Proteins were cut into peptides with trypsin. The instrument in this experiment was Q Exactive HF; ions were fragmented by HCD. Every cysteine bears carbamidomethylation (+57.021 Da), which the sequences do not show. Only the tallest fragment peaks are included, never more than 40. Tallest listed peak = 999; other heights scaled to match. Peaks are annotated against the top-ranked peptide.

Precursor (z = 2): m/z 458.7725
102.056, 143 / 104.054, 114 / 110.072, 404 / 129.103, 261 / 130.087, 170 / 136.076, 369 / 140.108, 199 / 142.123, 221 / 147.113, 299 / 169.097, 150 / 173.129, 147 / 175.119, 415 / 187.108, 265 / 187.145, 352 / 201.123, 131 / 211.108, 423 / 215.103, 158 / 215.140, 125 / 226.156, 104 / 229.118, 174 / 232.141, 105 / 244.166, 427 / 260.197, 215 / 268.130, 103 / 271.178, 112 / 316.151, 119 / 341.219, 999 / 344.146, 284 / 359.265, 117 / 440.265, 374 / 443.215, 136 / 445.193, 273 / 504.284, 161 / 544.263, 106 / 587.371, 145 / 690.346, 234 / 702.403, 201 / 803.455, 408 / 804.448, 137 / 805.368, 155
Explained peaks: y1 +K 147.113 | y2 +L 260.197 | y3 +V 359.265 | y5 +VE 587.371 | y6 +D 702.403 | y7 +T 803.455 | b2 +IT 215.140 | y1-H2O 129.103 | y1-NH3 130.087 | a2 187.145 | internal TDV 316.151 | internal DVE 344.146 | internal DVEV 443.215 | internal TDVE 445.193 | imm. E 102.056
Match: ITDVEVLK - 99%
Calculated monoisotopic mass: 915.5277 Da
Measured neutral mass: 915.530 Da